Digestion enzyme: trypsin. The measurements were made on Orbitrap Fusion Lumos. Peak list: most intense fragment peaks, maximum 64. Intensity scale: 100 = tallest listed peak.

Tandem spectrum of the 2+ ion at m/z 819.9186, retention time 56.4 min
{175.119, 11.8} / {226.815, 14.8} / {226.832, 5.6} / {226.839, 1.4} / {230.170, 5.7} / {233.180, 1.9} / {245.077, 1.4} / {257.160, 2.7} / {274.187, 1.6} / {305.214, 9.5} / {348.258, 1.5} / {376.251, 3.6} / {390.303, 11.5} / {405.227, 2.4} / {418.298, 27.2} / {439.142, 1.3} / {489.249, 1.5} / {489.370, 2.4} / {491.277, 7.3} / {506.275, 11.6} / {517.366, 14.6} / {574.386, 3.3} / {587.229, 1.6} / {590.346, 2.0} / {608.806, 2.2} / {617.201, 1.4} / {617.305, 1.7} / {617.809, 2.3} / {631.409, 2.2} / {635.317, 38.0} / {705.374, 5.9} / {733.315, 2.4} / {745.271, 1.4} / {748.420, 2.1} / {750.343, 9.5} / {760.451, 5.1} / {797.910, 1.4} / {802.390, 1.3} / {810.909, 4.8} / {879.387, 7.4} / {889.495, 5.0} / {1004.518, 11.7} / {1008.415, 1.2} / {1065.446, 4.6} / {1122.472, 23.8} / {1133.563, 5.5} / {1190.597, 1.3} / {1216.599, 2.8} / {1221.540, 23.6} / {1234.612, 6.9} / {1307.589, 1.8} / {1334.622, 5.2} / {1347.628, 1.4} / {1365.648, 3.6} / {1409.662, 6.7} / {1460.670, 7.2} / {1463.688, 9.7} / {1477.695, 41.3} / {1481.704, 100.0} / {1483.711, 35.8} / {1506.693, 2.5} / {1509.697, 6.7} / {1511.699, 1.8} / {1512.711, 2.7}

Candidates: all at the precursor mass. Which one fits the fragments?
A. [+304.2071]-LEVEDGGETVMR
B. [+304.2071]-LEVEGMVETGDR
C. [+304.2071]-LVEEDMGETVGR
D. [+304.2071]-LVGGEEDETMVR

Candidate D.

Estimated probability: 99%
Assignments: y1 +R at 175.12, y2 +V at 274.19, y3 +M at 405.23, y4 +T at 506.28, y5 +E at 635.32, y6 +D at 750.34, y7 +E at 879.39, y9 +GE at 1065.45, y10 +G at 1122.47, y11 +V at 1221.54, b1 +[+304.2071]-L at 418.30, b2 +V at 517.37, b3 +G at 574.39, b4 +G at 631.41, b5 +E at 760.45, b6 +E at 889.50, b7 +D at 1004.52, b8 +E at 1133.56, b9 +T at 1234.61, b10 +M at 1365.65, y2-17 at 257.16, y4-17 at 489.25, y5-18 at 617.31, y6-17 at 733.32, b9-18 at 1216.60, b10-18 at 1347.63, a1 at 390.30, a2 at 489.37, precursor-18^2+ at 810.91, internal ED at 245.08, cleaved tag at 305.21